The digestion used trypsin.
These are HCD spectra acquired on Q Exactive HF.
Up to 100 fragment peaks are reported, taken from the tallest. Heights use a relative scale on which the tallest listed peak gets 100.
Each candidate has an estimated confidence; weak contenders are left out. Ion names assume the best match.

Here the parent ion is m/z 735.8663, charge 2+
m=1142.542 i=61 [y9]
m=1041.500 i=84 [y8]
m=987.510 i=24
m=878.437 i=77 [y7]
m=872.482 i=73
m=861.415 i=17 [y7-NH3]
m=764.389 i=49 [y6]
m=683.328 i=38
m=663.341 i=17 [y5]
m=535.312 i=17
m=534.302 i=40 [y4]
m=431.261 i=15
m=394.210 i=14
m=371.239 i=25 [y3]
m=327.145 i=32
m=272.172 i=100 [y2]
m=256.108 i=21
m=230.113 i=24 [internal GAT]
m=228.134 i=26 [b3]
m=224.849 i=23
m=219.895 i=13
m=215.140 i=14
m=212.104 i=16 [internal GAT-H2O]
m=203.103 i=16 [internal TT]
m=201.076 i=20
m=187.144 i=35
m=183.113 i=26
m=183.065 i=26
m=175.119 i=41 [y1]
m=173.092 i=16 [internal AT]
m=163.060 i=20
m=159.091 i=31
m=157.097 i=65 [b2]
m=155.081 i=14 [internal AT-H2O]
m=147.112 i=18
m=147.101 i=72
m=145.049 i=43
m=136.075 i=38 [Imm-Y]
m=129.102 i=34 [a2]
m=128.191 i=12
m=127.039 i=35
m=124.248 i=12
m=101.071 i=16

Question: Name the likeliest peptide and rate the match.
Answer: VGATTYNTEYVPR - almost certain

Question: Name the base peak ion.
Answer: m/z: 272.172 | Ion: y2 | Description: the last 2 residues (PR), charge 1+

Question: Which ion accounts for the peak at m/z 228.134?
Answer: m/z 228.134 is b3: the first 3 residues (VGA), charge 1+.